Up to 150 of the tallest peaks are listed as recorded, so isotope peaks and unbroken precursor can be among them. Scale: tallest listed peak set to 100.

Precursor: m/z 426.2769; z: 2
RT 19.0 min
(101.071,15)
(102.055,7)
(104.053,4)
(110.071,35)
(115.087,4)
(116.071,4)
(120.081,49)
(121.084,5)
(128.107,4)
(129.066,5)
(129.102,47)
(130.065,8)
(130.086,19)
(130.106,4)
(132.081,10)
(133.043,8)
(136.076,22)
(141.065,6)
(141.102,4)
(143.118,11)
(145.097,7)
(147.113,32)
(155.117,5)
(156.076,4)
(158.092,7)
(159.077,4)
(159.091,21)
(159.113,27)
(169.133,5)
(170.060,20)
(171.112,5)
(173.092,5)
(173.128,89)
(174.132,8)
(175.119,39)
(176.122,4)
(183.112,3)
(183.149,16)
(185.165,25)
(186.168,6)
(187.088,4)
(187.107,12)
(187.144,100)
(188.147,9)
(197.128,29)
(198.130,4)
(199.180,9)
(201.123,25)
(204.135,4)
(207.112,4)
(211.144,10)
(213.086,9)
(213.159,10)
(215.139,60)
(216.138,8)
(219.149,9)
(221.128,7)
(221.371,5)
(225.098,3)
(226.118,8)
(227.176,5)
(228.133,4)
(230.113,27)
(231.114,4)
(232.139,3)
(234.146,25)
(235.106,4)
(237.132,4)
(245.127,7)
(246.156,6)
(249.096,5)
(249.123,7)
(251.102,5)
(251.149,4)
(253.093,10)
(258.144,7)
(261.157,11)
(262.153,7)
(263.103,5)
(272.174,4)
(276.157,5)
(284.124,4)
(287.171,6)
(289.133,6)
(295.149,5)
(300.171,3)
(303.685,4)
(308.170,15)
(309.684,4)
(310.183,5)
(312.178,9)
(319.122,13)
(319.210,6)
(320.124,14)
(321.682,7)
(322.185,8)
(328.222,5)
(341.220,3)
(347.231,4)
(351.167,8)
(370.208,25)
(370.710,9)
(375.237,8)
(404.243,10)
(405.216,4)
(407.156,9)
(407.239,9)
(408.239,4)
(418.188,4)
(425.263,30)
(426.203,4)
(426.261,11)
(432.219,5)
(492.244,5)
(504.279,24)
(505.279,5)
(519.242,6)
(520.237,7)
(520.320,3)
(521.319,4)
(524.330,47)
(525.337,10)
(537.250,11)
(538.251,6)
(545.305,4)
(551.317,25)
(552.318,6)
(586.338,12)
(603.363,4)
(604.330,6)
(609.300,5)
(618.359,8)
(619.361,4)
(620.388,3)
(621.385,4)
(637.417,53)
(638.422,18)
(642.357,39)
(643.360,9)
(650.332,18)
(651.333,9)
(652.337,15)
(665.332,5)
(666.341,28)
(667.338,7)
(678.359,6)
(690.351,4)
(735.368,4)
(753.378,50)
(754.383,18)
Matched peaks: y1 +R (175.119); y2 +H (312.178); y4 +VI (524.330); y5 +I (637.417); y5++ (319.210); b2 +TL (215.139); b3 +I (328.222); y1-NH3 (158.092); y2-NH3 (295.149); y5-NH3 (620.388); b2-H2O (197.128); a2 (187.144); H immonium (110.071); y1 isotope (176.122); a2 isotope (188.147); b2-H2O isotope (198.130); y4 isotope (525.337); y5 isotope (638.422)
Suggested sequence: TLIVIHR (confidence 60%)
Measured neutral mass: 850.539 Da

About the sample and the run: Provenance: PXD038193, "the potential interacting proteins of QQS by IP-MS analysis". The origin of the sample is Arabidopsis thaliana. Sample details: material: anthers; time: flower stage 12-15; genotype: QQS overexpression (35S:QQS-Flag); extract: anti-FLAG immunoprecipitation. The protease here was trypsin. Acquisition: HCD on LTQ.